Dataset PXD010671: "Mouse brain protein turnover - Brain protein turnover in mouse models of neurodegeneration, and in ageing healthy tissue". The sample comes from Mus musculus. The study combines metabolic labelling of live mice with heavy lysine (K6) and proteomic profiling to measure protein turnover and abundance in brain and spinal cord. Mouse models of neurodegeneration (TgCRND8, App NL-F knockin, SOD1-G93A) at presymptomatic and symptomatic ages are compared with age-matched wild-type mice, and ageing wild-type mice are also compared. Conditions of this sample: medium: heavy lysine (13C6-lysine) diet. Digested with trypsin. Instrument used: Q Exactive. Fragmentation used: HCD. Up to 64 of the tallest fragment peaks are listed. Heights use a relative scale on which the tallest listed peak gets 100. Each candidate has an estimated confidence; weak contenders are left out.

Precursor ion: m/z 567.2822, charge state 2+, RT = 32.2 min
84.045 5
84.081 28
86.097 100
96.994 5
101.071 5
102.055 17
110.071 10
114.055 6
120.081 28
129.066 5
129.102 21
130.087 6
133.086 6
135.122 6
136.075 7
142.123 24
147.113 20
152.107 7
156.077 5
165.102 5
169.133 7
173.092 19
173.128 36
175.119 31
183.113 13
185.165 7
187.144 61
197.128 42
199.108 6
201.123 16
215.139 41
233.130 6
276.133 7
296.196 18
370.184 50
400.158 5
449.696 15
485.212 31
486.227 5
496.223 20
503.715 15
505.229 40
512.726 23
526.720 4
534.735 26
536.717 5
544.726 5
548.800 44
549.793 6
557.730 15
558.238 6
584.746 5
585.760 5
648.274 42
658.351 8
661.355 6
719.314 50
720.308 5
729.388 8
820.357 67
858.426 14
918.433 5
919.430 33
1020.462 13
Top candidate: LTVTAYDC(cam)GK(+6) [high]
Modified residues: carbamidomethylation on C8 and a heavy SILAC label on K10
Elemental formula: C42[13C]6H78N12O17S
Calculated monoisotopic mass: 1132.5530 Da
Error: -2.8 ppm
Explained intensity: 54%
Backbone bonds with an ion: 7 of 9
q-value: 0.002
Source protein: Calsyntenin-1 (Clstn1, Q9EPL2)
Order not fixed by the main ion series: C8-K10
Peak identities:
84.045 5 unassigned
84.081 28 unassigned
86.097 100 Imm-L/I
96.994 5 unassigned
101.071 5 unassigned
102.055 17 unassigned
110.071 10 unassigned
114.055 6 unassigned
120.081 28 unassigned
129.066 5 unassigned
129.102 21 unassigned
130.087 6 unassigned
133.086 6 unassigned
135.122 6 y1-H2O
136.075 7 Imm-Y
142.123 24 unassigned
147.113 20 unassigned
152.107 7 unassigned
156.077 5 unassigned
165.102 5 unassigned
169.133 7 unassigned
173.092 19 TA internal
173.128 36 TV-CO internal
175.119 31 unassigned
183.113 13 TV-H2O internal
185.165 7 unassigned
187.144 61 a2
197.128 42 b2-H2O
199.108 6 unassigned
201.123 16 TV internal
215.139 41 b2
233.130 6 unassigned
276.133 7 unassigned
296.196 18 b3-H2O
370.184 50 y3
400.158 5 unassigned
449.696 15 unassigned
485.212 31 y4
486.227 5 unassigned
496.223 20 unassigned
503.715 15 unassigned
505.229 40 unassigned
512.726 23 unassigned
526.720 4 unassigned
534.735 26 unassigned
536.717 5 unassigned
544.726 5 unassigned
548.800 44 unassigned
549.793 6 unassigned
557.730 15 unassigned
558.238 6 unassigned
584.746 5 unassigned
585.760 5 unassigned
648.274 42 y5
658.351 8 unassigned
661.355 6 unassigned
719.314 50 y6
720.308 5 unassigned
729.388 8 unassigned
820.357 67 y7
858.426 14 unassigned
918.433 5 unassigned
919.430 33 y8
1020.462 13 y9